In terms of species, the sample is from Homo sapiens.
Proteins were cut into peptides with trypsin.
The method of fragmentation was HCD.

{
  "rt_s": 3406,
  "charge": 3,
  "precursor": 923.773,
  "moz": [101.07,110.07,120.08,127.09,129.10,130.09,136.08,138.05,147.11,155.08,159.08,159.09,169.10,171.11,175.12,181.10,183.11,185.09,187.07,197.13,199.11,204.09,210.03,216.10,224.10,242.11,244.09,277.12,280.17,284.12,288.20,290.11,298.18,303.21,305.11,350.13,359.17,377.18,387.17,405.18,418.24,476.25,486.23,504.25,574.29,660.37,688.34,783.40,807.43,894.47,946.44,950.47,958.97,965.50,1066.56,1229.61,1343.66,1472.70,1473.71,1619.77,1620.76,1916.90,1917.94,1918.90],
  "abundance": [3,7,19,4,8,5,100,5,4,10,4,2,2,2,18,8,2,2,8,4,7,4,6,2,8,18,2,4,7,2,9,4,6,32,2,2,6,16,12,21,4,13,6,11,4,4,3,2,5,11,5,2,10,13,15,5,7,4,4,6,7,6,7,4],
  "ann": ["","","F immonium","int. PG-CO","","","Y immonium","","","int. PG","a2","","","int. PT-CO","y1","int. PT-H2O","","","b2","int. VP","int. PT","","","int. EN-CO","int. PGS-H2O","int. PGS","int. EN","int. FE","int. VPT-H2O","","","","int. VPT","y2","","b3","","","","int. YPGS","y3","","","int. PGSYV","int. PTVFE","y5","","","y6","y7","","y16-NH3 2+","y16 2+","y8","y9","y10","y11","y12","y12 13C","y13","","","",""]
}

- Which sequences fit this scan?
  {"DAYPGSYVPTVFENYTASFEIDKR": "almost certain"}